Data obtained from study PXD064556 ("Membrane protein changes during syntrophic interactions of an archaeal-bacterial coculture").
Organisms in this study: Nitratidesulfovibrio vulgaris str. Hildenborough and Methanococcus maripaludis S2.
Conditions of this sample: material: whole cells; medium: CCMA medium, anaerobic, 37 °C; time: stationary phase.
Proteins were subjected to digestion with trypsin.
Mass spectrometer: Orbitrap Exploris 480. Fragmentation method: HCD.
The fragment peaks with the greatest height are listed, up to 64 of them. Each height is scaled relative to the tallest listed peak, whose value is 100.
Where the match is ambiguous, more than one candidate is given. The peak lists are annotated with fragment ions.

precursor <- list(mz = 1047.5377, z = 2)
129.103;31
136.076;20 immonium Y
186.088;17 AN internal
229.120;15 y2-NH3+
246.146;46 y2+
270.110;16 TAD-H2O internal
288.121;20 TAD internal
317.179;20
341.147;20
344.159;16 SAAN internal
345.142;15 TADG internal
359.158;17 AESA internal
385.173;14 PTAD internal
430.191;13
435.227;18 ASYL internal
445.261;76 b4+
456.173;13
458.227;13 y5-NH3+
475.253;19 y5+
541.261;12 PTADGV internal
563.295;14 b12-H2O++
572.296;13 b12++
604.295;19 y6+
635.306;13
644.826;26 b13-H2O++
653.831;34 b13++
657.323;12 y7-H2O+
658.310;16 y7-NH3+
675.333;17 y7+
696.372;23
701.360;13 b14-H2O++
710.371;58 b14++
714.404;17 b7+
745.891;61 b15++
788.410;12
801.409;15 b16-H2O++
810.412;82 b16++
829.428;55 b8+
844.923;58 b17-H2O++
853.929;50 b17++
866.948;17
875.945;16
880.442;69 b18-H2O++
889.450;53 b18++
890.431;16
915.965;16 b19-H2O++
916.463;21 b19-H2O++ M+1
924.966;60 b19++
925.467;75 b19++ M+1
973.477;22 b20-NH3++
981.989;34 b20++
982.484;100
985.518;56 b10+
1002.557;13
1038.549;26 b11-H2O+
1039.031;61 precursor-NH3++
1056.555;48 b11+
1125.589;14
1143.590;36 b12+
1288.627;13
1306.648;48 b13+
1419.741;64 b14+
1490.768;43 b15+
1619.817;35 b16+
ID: KGMKPTADGVASYLAESAANL
Chance of being right: 0.99
Modifications: none
Molecular formula: C90H148N24O31S
Error: +6.9 ppm
Matched intensity: 83%
Bonds covered: 14 of 20
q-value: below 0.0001
Protein's organism: Nitratidesulfovibrio vulgaris
Observed mass: 2093.061 Da